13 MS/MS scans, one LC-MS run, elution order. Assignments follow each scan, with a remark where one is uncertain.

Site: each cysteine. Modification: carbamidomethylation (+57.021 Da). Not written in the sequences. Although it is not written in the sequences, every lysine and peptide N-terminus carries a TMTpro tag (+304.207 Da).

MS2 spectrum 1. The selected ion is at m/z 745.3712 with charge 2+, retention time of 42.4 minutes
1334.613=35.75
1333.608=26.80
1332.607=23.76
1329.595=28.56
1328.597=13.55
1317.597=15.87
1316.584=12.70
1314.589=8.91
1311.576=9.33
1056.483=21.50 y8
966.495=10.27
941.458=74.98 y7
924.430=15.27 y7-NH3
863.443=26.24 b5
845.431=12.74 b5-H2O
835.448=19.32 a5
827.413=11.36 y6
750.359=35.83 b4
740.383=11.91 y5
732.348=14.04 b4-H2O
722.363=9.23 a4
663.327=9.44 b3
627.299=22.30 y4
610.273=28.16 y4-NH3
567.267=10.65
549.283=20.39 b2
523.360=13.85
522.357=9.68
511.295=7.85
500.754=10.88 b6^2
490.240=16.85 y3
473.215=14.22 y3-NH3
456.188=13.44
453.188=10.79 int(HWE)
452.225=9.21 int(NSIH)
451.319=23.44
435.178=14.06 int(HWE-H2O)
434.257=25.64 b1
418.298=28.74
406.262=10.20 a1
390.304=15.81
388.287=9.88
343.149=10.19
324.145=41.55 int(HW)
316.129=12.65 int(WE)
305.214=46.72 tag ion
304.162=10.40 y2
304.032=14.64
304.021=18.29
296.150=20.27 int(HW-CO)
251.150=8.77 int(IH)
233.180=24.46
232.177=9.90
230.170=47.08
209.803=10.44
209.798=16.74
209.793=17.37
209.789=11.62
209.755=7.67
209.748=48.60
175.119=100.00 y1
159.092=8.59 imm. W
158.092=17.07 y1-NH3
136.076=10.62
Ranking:
#1 EDNSIHWER (confidence 0.99)

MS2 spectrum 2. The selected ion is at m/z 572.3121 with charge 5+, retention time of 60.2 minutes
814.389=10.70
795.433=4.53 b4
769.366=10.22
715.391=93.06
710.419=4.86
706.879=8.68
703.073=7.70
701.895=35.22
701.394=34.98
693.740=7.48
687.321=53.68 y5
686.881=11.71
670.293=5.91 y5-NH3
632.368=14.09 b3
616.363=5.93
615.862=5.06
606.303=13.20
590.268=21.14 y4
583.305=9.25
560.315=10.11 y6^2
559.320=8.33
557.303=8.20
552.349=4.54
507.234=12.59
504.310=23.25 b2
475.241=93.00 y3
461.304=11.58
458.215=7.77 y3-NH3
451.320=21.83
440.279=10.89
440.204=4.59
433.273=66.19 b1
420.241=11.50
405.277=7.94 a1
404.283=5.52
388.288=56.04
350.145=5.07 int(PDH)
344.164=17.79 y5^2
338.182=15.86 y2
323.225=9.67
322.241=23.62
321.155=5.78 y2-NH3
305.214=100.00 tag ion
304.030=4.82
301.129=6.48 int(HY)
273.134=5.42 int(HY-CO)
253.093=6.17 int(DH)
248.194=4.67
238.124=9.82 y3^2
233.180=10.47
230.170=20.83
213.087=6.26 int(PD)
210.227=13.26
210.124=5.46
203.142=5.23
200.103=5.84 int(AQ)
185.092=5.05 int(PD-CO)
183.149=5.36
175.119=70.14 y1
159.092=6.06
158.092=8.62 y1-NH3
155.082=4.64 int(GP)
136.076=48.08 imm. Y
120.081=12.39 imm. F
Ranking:
#1 QAQYLGM(ox)PINGPFKPDHYR selected as M+1 (confidence 0.80)
#2 QAQYLGM(ox)PIN(deam)GPFKPDHYR (confidence 0.05)
The 1 Da shift has two readings: isotope or deamidation.

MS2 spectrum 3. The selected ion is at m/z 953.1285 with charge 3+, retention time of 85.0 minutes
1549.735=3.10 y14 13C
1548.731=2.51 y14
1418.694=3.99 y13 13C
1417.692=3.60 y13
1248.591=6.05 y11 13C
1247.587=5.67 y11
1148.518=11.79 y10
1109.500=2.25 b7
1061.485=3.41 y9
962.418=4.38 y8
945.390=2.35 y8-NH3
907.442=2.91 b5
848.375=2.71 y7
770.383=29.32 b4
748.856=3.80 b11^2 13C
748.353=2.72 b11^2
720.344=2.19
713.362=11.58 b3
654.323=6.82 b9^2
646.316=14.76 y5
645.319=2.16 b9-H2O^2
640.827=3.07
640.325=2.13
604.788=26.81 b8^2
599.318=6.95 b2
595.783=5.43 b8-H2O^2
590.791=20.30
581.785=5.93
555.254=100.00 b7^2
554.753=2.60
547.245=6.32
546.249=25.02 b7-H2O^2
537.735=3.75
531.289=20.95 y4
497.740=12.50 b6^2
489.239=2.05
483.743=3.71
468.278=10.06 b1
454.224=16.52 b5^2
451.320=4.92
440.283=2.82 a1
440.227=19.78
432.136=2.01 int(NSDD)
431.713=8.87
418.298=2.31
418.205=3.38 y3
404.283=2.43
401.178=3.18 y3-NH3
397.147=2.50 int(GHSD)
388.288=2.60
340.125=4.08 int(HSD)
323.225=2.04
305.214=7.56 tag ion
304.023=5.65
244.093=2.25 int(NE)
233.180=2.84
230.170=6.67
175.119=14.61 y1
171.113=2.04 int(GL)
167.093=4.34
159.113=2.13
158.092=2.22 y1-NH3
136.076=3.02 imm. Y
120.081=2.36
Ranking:
#1 YMNGHSDVVMGLVSVNSDDLNER selected as M+2 (confidence 0.99)

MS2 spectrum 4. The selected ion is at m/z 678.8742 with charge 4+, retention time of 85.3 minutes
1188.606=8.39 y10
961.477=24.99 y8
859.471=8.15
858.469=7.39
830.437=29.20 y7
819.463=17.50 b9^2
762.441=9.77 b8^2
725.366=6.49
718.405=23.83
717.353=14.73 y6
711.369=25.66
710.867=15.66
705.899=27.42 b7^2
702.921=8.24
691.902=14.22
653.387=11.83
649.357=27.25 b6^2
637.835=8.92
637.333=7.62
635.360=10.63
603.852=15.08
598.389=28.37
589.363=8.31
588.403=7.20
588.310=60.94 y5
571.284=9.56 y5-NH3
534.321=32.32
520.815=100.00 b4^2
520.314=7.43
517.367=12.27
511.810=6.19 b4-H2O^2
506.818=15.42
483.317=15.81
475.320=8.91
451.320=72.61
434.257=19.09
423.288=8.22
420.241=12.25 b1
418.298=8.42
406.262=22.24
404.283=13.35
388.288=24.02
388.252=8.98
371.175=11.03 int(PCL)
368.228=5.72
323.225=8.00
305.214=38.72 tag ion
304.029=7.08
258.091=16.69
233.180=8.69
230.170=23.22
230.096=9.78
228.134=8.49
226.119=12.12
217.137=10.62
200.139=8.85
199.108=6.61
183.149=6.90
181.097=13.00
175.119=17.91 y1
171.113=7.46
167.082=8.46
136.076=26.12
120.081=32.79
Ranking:
#1 DTSKPCLINIMIEPQSTR selected as M+1 (confidence 0.99)

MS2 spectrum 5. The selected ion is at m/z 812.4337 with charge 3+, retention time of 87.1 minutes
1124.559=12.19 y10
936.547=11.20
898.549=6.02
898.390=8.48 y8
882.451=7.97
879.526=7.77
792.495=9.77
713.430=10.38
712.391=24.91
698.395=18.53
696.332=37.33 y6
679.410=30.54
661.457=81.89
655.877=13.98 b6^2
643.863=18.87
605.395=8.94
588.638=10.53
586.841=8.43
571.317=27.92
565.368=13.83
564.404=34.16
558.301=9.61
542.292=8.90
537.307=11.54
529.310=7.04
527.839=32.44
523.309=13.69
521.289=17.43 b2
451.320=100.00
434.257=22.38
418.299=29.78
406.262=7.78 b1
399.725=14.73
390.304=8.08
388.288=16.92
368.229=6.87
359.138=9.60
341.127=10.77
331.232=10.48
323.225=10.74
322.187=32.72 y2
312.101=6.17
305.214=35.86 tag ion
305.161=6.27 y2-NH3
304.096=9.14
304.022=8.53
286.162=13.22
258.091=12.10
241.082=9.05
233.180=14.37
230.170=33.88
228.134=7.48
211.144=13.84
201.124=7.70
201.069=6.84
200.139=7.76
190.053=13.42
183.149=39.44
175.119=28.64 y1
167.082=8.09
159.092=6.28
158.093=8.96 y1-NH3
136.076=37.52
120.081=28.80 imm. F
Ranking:
#1 TDLEKDIISDTSGEFR selected as M+1 (confidence 0.80)
#2 other (confidence 0.20)

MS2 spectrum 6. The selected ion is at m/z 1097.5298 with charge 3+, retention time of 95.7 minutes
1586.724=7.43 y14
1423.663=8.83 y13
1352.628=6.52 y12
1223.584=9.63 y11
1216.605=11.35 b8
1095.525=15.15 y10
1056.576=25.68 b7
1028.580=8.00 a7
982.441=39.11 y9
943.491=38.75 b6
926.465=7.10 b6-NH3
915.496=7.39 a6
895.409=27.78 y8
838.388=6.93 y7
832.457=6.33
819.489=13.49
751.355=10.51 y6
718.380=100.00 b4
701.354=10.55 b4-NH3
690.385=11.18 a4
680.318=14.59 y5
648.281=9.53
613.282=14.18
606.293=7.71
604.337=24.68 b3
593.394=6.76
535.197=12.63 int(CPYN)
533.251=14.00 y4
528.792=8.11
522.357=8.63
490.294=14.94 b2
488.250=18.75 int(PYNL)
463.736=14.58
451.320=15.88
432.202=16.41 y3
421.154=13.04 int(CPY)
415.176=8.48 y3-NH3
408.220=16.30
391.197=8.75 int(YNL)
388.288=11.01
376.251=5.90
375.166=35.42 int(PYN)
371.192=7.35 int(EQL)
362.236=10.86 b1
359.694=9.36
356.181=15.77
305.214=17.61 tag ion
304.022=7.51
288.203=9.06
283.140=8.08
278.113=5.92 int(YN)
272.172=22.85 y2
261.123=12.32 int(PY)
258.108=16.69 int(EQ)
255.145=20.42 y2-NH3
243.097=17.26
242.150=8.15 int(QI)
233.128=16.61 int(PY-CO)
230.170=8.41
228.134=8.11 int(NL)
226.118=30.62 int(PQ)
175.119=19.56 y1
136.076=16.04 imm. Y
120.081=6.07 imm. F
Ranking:
#1 GQNNPQICPYNLYAEQLSGSAFTCPR selected as M+1 (confidence 0.99)

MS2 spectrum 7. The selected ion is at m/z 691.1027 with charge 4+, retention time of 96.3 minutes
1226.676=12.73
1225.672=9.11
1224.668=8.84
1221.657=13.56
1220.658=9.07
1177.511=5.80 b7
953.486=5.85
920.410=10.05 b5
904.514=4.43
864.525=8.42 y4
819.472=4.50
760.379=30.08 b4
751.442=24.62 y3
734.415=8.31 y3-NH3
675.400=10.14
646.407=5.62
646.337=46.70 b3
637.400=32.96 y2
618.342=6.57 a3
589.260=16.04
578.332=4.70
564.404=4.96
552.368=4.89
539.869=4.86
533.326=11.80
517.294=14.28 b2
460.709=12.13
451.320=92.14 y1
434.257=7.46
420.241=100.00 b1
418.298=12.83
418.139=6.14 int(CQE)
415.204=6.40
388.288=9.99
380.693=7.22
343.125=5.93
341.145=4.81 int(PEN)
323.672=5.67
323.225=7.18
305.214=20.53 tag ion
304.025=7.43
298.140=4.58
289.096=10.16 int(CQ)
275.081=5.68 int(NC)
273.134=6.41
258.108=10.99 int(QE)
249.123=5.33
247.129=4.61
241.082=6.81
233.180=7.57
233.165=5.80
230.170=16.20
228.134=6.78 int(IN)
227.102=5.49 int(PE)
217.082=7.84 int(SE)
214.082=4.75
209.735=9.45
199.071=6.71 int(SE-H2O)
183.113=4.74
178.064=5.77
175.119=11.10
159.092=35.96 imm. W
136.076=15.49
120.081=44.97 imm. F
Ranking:
#1 DPENCQEFLGSSEVINWK selected as M+1 (confidence 0.99)

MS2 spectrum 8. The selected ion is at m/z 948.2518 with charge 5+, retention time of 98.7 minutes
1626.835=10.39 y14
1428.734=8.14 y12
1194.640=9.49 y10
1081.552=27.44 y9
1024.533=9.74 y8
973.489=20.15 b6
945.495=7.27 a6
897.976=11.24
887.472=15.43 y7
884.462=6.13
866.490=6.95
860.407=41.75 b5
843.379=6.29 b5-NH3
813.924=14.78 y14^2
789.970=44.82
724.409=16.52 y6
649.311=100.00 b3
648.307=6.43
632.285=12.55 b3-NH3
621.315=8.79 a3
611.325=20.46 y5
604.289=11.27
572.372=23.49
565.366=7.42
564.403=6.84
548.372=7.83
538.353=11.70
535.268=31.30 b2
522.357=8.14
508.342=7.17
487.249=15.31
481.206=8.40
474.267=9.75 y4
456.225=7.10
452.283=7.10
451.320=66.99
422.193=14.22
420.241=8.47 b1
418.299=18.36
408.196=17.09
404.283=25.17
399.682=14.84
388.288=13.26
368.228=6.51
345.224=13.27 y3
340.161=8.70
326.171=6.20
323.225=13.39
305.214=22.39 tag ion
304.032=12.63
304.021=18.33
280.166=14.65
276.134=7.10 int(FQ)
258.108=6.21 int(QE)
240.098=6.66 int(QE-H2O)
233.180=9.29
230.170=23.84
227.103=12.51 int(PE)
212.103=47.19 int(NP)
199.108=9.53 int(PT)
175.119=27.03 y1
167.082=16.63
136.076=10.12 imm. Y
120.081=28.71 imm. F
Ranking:
#1 DDNPNLPPFQRPEAEAM(ox)CTSFQENPTSFLGHYLHEVAR selected as M+2 (confidence 0.80)
#2 DDNPNLPPFQRPEAEAM(ox)CTSFQEN(deam)PTSFLGHYLHEVAR selected as M+1 (confidence 0.05)
#3 other (confidence 0.15)
The 1 Da shift has two readings: isotope or deamidation.

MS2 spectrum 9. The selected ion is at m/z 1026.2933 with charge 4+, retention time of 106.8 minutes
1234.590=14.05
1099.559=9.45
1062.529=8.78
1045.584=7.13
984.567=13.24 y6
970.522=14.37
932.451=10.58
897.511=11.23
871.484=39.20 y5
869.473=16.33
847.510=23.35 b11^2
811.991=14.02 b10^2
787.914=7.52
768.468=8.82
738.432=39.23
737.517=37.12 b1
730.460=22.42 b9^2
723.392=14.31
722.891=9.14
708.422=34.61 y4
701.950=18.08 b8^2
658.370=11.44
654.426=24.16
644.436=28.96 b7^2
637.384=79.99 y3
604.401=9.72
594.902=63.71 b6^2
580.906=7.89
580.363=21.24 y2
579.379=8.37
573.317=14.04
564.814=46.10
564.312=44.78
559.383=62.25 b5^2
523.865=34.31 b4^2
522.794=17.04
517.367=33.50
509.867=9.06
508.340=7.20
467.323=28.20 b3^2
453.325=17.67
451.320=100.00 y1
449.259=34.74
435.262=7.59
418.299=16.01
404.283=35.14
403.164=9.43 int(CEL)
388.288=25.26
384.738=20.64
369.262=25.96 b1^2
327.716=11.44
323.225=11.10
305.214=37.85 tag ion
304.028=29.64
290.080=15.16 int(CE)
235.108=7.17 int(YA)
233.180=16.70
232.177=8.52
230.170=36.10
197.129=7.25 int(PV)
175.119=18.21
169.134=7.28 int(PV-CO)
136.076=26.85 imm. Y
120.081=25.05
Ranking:
#1 KPVIAAVN(deam)GYALGGGCELAM(ox)MCDIIYAGEK selected as M+1 (confidence 0.90)

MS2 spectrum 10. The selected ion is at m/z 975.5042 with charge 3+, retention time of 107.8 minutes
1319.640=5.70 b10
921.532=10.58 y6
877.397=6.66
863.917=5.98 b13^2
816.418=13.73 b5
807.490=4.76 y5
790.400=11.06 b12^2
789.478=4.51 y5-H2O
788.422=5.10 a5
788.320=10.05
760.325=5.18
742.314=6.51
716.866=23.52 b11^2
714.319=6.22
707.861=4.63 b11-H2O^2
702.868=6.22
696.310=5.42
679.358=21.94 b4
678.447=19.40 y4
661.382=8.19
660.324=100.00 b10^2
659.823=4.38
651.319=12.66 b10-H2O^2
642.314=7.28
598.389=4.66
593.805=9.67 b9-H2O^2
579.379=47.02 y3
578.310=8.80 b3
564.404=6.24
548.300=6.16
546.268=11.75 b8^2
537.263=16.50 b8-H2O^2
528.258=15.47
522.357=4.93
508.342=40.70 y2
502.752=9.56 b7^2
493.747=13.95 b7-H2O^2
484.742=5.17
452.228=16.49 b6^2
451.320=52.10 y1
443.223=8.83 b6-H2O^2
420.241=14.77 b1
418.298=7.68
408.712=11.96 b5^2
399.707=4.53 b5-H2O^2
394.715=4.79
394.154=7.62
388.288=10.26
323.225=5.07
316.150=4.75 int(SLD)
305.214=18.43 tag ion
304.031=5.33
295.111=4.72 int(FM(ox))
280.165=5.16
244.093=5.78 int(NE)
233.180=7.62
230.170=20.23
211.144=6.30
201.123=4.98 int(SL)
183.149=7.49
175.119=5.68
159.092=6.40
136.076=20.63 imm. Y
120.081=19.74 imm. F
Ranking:
#1 DGTTHSTSLDLFM(ox)YLNEVAGK selected as M+1 (confidence 0.99)

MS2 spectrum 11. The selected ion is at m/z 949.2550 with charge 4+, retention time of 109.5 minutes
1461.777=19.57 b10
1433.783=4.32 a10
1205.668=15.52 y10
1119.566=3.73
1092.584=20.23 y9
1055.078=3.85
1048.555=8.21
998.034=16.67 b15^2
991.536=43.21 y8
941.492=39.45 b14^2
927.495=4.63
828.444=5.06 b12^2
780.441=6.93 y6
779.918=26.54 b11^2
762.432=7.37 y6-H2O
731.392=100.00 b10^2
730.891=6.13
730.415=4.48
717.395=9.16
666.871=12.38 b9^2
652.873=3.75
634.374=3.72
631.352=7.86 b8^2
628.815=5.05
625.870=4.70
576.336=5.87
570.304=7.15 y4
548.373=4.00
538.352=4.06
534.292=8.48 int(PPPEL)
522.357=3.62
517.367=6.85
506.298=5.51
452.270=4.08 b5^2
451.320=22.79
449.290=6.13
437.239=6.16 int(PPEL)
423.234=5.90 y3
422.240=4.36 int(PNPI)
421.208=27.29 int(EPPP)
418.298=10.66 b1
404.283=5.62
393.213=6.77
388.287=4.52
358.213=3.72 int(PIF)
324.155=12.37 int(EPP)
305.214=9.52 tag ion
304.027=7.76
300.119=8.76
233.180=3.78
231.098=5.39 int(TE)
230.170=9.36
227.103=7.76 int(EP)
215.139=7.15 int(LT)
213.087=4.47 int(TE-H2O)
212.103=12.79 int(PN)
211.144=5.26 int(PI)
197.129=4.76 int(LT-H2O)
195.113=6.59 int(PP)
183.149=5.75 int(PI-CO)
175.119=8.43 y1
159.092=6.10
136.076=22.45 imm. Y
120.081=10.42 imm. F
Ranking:
#1 INSQRPFNAEPPPELLTESYITPNPIFFTR selected as M+1 (confidence 0.99)

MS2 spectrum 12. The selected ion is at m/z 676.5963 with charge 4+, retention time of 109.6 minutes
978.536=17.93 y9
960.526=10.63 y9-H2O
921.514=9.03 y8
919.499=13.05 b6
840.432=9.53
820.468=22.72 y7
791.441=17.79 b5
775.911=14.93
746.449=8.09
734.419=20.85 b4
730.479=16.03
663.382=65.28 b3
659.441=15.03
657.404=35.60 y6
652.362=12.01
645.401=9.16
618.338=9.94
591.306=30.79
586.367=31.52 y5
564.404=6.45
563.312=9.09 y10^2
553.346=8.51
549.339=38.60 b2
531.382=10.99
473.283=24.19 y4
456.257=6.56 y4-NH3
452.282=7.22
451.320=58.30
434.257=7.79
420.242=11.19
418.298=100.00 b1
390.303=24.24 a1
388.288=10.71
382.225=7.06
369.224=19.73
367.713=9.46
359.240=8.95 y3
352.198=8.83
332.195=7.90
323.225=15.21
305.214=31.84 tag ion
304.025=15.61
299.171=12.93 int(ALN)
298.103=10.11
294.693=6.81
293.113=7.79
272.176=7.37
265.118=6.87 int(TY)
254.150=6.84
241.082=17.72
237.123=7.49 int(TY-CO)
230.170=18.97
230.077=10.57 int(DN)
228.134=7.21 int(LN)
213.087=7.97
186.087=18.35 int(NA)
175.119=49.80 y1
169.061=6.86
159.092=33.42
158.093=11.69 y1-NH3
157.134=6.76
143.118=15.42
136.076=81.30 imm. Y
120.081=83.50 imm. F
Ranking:
#1 IMNAGQEEGIDNFGTYALNALR selected as M+2 (confidence 0.99)

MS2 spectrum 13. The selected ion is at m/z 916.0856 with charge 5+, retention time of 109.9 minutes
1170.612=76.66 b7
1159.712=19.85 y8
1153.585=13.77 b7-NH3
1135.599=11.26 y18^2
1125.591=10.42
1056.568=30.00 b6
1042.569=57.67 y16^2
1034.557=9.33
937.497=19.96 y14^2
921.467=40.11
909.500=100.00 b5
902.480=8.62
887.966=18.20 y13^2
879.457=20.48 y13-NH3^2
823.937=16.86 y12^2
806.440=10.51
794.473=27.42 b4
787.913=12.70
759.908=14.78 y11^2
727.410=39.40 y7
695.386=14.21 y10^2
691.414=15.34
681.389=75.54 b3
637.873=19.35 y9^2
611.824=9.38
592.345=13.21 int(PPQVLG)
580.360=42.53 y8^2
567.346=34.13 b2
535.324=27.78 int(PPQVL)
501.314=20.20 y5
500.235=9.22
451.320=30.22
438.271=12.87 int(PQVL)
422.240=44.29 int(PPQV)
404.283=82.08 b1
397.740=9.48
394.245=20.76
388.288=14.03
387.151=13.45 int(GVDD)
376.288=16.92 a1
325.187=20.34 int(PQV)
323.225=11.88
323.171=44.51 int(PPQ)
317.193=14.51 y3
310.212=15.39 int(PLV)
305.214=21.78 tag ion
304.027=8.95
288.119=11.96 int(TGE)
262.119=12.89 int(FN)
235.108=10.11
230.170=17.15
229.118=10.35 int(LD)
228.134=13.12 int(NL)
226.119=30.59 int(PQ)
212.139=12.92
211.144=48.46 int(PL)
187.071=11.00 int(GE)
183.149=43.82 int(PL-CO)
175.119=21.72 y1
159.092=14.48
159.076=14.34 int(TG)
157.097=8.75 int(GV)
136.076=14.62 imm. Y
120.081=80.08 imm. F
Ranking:
#1 VYNLDFNPPQVLGVDDITGEPLVQQEDDKPEALAAR selected as M+2 (confidence 0.99)

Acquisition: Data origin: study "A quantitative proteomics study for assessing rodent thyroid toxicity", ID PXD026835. The sample material stems from Rattus norvegicus. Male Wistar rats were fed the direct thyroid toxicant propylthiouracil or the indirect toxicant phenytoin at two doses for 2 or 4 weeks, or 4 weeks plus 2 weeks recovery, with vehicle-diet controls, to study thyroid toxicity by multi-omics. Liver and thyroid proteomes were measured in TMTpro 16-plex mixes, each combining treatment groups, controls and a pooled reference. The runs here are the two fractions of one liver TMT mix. Conditions of this sample: strain: Wistar (RjHan:WI), male; material: liver; fraction: 2. The protease used was trypsin. Acquisition details: instrument Q Exactive HF, fragmentation HCD.